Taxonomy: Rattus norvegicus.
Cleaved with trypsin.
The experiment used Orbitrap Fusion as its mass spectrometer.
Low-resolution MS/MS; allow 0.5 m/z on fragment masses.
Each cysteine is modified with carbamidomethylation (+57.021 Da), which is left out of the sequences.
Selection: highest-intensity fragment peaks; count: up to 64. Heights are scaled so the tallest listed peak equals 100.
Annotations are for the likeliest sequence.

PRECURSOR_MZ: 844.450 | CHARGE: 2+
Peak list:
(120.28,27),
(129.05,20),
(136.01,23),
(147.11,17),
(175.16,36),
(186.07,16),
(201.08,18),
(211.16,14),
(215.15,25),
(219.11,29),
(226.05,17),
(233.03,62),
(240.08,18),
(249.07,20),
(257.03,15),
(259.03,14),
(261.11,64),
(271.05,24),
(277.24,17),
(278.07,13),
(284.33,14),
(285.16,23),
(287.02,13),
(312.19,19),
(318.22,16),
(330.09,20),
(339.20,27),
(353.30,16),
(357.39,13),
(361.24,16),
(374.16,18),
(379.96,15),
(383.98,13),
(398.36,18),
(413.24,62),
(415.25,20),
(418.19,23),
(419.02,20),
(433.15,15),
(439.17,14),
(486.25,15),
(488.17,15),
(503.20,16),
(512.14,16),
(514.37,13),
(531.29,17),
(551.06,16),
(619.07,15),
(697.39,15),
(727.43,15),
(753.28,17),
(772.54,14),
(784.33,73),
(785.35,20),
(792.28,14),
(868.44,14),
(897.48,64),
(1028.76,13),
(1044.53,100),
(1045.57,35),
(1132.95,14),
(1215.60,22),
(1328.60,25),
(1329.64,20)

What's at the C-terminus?
Arginine (R).

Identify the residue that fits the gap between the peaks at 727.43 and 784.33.
Measured gap 56.90 versus residue mass 57.02: a match to glycine (G).

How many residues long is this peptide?
The peptide is 16 residues long.

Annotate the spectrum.
y(1) at 175.16, y(2) at 312.19, y(3) at 413.24, y(7) at 727.43, y(8) at 784.33, y(9) at 897.48, y(10) at 1044.53, y(13) at 1328.60, b(2) at 261.11, b(5) at 531.29, b(5)-17 at 514.37, a(2) at 233.03, y(8) M+1 at 785.35, y(10) M+1 at 1045.57, y(13) M+1 at 1329.64

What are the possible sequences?
1. IFVNGIFIGGAADTHR (prob. 0.99)

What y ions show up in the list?
y1, y2, y3, y7, y8, y9, y10 and y13.